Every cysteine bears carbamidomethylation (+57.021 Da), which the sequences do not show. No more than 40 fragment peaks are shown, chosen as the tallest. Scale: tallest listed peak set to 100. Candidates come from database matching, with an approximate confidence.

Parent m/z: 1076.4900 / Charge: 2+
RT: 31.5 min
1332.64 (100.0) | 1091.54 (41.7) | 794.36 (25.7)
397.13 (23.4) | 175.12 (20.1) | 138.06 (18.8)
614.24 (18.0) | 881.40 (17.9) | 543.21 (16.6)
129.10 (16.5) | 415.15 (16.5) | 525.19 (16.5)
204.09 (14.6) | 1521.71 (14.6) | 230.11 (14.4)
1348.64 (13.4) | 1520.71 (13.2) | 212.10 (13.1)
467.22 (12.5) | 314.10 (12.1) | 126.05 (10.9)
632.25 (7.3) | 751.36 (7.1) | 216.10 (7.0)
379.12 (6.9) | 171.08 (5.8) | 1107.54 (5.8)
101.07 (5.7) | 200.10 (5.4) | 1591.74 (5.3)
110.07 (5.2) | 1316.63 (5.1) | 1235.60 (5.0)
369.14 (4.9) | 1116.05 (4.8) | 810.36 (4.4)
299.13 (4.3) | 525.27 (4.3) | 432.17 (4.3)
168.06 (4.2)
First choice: Q(+0.98)DSTQASTPGSPLSPTEYER
Confidence in the match: favoured
Other possibilities: QDSTQ(+0.98)ASTPGSPLSPTEYER (outside chance)
These differ only in where the modification sits.
Taxon: Homo sapiens
Observed mass: 2150.965 Da
Ion assignments for the leading candidate: 1332.64 = y12, 1091.54 = y9, 794.36 = y6, 175.12 = y1, 614.24 = b6-H2O, 881.40 = y7, 543.21 = b5-H2O, 415.15 = b4-H2O, 1521.71 = y14 isotope, 230.11 = int. TQ, 1520.71 = y14, 212.10 = int. TQ-H2O, 467.22 = y3, 314.10 = b3-H2O, 632.25 = b6, 101.07 = immonium Q, 200.10 = int. QA, 1591.74 = y15, 1235.60 = y11, 432.17 = int. DSTQ

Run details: The sample originates from Homo sapiens. The sample: material: ejaculated spermatozoa. Tandem mass spectra were obtained by HCD.